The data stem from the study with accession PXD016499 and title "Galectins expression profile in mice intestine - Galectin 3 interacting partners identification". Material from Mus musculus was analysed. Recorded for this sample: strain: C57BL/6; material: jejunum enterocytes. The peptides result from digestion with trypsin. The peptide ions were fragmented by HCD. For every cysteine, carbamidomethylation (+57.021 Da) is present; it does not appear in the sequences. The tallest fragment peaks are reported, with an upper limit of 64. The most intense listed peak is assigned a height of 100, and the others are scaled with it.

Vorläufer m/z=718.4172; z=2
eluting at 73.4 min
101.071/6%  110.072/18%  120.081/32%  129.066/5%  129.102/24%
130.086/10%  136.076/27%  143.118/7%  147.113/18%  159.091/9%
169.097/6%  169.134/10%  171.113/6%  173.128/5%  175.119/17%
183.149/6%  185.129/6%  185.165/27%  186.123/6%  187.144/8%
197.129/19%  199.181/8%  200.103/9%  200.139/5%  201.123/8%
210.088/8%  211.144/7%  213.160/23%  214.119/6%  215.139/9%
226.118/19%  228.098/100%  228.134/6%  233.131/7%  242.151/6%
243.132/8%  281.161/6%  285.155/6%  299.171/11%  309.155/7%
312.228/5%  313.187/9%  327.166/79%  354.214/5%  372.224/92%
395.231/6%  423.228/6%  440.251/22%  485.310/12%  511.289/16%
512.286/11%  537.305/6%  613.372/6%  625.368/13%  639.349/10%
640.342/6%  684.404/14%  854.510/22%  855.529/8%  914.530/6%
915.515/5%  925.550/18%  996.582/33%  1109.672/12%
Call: (+42.01)-ANVIAAGLAQIPQK, fairly confident, 90%
PTMs: acetylation on the N-terminus
Calculated monoisotopic mass: 1434.8195 Da
Cleavages seen: 11 of 13
Species: Mus musculus
Order taken from the database: A1-N2, P12-Q13
Interpreted peaks:
mz,ion
101.071,immonium Q
129.066,internal AG
129.102,y1-H2O
130.086,y1-NH3
143.118,internal GL-CO
147.113,y1
171.113,internal GL
183.149,internal IP-CO
185.129,internal IA
185.165,internal VI-CO
186.123,internal NV-CO
200.103,a2
210.088,b2-H2O
211.144,internal IP
213.160,internal VI
214.119,internal NV
226.118,internal PQ
228.098,b2
242.151,internal QI
299.171,a3
309.155,b3-H2O
313.187,internal LAQ
327.166,b3
354.214,y3-H2O
372.224,y3
423.228,b4-NH3
440.251,b4
485.310,y4
511.289,b5
613.372,y5
639.349,b7
684.404,y6
854.510,y8
925.550,y9
996.582,y10
1109.672,y11